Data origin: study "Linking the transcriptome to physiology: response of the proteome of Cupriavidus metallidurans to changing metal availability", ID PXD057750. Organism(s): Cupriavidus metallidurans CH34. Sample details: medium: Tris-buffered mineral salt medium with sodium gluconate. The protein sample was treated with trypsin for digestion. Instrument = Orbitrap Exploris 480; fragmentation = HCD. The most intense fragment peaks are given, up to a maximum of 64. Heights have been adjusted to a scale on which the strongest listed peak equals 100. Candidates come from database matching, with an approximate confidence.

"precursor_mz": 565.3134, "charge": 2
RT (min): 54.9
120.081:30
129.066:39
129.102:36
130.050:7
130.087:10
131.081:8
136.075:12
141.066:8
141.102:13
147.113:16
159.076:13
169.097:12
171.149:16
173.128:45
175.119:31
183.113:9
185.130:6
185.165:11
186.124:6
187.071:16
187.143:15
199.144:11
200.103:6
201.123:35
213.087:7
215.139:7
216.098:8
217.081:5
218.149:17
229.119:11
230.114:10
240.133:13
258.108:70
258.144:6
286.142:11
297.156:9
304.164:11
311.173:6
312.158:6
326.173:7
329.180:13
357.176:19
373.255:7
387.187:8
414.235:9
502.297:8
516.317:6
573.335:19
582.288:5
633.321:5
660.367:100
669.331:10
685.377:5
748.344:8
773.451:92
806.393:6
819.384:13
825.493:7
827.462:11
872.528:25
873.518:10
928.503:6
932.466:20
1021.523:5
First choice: AGEVISAEVVR
Match confidence: 0.99
Mass error: -1.5 ppm; Backbone bonds with an ion: 8 of 10; Protein: 30S ribosomal protein S1 (rpsA, Q1LQG8); Location: 25-35; Protein's organism: Cupriavidus metallidurans; Residues the ladder does not order: A1-G2
Matched peaks: 175.119 y1, 373.255 y3, 502.297 y4, 573.335 y5, 660.367 y6, 773.451 y7, 129.066 b2, 258.108 b3, 357.176 b4, 230.114 a3, 329.180 a4, 131.081 int. SA-CO, 141.066 int. SA-H2O, 159.076 int. SA, 171.149 int. VV-CO, 173.128 int. IS-CO, 183.113 int. IS-H2O, 187.071 int. GE, 199.144 int. VV, 201.123 int. IS, 229.119 int. EV, 387.187 int. SAEV